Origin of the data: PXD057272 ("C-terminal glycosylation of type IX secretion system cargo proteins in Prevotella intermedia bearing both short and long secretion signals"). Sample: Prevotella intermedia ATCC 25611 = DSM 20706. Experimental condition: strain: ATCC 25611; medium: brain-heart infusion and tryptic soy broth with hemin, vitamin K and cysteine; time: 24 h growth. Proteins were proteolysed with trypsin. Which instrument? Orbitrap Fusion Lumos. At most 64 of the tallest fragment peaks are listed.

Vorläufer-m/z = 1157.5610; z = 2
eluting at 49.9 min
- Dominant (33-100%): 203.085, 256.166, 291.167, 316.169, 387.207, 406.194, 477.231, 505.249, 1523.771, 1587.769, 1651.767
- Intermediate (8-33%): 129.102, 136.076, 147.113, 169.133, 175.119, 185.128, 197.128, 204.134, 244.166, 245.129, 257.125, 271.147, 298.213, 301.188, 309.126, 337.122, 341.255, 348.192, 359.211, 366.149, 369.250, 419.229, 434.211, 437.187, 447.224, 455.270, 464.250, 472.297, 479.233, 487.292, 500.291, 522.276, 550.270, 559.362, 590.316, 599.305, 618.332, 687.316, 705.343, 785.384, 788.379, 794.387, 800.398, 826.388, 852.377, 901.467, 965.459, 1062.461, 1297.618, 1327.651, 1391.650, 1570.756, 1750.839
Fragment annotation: y(1) +K = 147.113, y(2) +G = 204.134, y(3) +S = 291.167, y(4) +D = 406.194, y(5) +A = 477.231, y(6) +I = 590.316, y(7) +D = 705.343, y(8) +M[Oxidation] = 852.377, y(9) +I = 965.459, y(15) = 1651.767, y(15)²⁺ = 826.388, b(2) +MA = 203.085, b(3) +L = 316.169, b(4) +A = 387.207, b(5) +L = 500.291, y(1)-H2O = 129.102, y(8)-CH4SO = 788.379, y(9)-CH4SO = 901.467, y(13)-CH4SO = 1391.650, y(15)-CH4SO = 1587.769, y(15)-CH4SO²⁺ = 794.387, y(16)-CH4SO = 1750.839, a(4) = 359.211, a(5) = 472.297, int ALA = 256.166, int LAL = 298.213, int ALY = 348.192, int ALAL = 369.250, int YPVS = 447.224, int PVSM[Oxidation]QQ = 687.316, imm. Y = 136.076
Sequence: MALALYPVSM[Oxidation]QQIM[Oxidation]DIADSGK
Confidence in the match: 0.99
Close rivals: none close
Modified residues: oxidation on M10 and oxidation on M14 | Formula: C99H164N24O33S3 | Calculated monoisotopic mass: 2313.1055 Da | Precursor error: +0.9 ppm | Cleavages seen: 14 of 20 | Residues the ladder does not order: M1-A2, P7-Q12